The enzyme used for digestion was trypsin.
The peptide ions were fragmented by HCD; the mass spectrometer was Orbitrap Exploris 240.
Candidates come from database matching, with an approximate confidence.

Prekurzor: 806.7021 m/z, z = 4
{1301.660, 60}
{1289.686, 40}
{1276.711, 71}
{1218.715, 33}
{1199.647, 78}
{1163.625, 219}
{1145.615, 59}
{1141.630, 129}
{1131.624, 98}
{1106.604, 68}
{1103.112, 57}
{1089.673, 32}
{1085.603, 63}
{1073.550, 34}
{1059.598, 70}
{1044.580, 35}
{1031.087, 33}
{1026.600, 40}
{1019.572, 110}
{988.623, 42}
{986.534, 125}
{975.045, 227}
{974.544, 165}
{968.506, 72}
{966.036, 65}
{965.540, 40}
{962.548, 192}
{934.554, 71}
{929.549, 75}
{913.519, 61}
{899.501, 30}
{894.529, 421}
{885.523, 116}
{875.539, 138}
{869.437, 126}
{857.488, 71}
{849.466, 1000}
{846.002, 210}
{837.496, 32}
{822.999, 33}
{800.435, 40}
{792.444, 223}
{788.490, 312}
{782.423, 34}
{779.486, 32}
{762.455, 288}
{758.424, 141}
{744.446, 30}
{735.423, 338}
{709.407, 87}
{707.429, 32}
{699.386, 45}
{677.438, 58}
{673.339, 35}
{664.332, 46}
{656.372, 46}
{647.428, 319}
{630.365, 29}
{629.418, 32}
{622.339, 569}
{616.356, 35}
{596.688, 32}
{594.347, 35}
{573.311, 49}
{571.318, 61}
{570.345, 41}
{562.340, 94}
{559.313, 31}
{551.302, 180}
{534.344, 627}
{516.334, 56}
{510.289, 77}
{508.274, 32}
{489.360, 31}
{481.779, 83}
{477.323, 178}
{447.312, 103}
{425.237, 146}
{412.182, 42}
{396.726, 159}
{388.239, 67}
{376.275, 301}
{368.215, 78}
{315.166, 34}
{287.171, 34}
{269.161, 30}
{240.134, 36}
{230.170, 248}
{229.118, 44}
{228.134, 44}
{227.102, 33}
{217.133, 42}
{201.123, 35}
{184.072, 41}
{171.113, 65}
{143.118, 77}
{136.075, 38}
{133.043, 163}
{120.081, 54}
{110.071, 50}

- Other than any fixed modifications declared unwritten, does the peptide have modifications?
  Yes - a TMT 6/10/11-plex tag on the N-terminus, carbamidomethylation on C13, deamidation on N15, a TMT 6/10/11-plex tag on K16 and a TMT 6/10/11-plex tag on K25.

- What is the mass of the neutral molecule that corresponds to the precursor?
  3222.779 Da [(m/z − 1.00728) × 4].

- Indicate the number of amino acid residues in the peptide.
  Length: 25 residues.

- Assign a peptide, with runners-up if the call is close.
  (+229.16)-SAYALGGLGSGIC(+57.02)PN(+0.98)K(+229.16)ETLIDLGTK(+229.16) - near certain, 99%

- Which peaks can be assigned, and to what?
  y(1) (376.275) | y(2) (477.323) | y(3) (534.344) | y(4) (647.428) | y(5) (762.455) | y(6) (875.539) | y(7) (988.623) | y(8) (1089.673) | y(9) (1218.715) | y(10)++ (788.490) | y(11)++ (846.002) | y(12)++ (894.529) | y(12)+++ (596.688) | y(13)++ (974.544) | y(14)++ (1031.087) | y(15)++ (1059.598) | y(16)++ (1103.112) | y(17)++ (1131.624) | b(2) (388.239) | b(3) (551.302) | b(4) (622.339) | b(5) (735.423) | b(6) (792.444) | b(7) (849.466) | b(8) (962.548) | b(9) (1019.572) | b(10) (1106.604) | b(11) (1163.625) | b(12) (1276.711) | y(3)-H2O (516.334) | y(4)-H2O (629.418) | y(5)-H2O (744.446) | y(10)-H2O++ (779.486) | y(11)-NH3++ (837.496) | y(12)-H2O++ (885.523) | y(13)-H2O++ (965.540) | y(13)-NH3++ (966.036) | b(11)-H2O (1145.615) | a(4) (594.347) | a(5) (707.429) | a(8) (934.554) | internal-LG-CO (143.118) | internal-LG (171.113) | internal-ID-CO (201.123) | internal-LGG (228.134) | internal-ID (229.118) | internal-GLGS (315.166) | internal-PN(+0.98)K(+229.16) (570.345) | internal-PN(+0.98)K(+229.16)E (699.386) | internal-PN(+0.98)K(+229.16)ET (800.435) | internal-PN(+0.98)K(+229.16)ETL (913.519) | immonium C(cam) (133.043) | immonium Y (136.075) | tag ion (230.170) | y(13)++ M+1 (975.045)